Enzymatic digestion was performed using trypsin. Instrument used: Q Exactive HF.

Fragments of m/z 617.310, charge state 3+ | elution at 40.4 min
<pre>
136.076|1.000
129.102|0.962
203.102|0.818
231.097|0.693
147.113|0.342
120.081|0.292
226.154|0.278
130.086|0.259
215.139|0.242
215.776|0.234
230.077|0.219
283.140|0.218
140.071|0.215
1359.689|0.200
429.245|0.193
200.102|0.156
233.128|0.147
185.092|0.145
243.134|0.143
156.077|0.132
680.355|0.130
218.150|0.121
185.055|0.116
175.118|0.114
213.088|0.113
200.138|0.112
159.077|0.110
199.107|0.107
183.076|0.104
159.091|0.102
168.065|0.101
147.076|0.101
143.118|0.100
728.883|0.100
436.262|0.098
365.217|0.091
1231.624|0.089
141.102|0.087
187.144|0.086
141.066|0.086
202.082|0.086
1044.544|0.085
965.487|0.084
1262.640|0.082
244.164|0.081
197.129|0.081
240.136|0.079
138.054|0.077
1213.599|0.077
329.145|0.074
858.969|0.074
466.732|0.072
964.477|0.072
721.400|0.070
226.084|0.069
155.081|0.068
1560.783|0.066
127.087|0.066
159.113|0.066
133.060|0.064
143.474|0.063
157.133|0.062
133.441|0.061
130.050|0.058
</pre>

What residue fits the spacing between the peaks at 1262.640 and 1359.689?
Observed difference: 97.049. Matching residue: proline (P). Residue mass: 97.053.

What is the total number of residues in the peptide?
It has 16 residues.

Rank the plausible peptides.
TEYPPGQLQDREAFAK, 99%

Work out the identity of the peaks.
147.113 y1; 218.150 y2; 365.217 y3; 436.262 y4; 721.400 y6; 964.477 y8; 1262.640 y11; 1359.689 y12; 680.355 y12++; 728.883 y13++; 231.097 b2; 129.102 y1-H2O; 130.086 y1-NH3; 200.138 y2-H2O; 213.088 b2-H2O; 203.102 a2; 127.087 int. PG-CO; 155.081 int. PG; 283.140 int. PGQ; 120.081 imm F; 136.076 imm Y; 965.487 y8 isotope

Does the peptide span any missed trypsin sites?
The peptide has 1, after R11.